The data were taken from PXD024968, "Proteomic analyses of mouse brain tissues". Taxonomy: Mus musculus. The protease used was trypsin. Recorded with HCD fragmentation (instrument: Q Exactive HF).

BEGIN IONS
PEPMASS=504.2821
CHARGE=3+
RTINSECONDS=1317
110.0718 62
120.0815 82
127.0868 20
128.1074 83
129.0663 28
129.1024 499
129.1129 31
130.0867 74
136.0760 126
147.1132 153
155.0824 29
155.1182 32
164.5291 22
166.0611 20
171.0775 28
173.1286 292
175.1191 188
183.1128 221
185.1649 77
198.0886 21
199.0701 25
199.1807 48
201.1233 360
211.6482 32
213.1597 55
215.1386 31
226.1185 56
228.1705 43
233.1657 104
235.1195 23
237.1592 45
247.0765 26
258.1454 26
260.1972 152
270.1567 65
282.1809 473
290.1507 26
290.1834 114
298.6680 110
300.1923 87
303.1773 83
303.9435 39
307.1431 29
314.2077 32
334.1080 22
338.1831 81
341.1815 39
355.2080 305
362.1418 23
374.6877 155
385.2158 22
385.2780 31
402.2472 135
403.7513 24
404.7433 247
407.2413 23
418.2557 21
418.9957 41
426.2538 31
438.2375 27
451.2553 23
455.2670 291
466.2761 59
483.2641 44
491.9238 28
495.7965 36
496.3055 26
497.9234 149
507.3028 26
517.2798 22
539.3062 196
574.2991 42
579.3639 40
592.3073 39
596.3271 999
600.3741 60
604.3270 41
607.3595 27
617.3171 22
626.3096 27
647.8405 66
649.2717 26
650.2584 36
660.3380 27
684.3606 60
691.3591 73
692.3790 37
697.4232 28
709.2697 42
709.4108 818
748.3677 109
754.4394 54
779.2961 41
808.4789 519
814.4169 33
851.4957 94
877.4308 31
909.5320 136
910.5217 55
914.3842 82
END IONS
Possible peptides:
1. VKVM(+15.99)DAPGPPKDLK | probable
Theoretical neutral mass: 1509.8225 Da
Precursor error: +1.3 ppm
Share of listed intensity explained: 13%
Bonds covered: 7 of 13
Species: Mus musculus
Order not fixed by the main ion series: V1-K2, V3-A6, P10-D12
Fragment assignments: 129.1024 (y1-H2O) | 130.0867 (y1-NH3) | 147.1132 (y1) | 155.1182 (b3-H2O^2) | 228.1705 (b2) | 260.1972 (y2) | 426.2538 (y8^2) | 600.3741 (y5) | 617.3171 (b12-H2O^2) | 660.3380 (b6) | 697.4232 (y6) | 754.4394 (y7) | 814.4169 (b8) | 851.4957 (y8)
Likely also present: VTVLGHVQR (2+, m/z 504.80): 175.1191 (y1) | 201.1233 (b2) | 300.1923 (b3) | 303.1773 (y2) | 402.2472 (y3) | 539.3062 (y4) | 596.3271 (y5) | 607.3595 (b6) | 709.4108 (y6) | 808.4789 (y7) | 909.5320 (y8)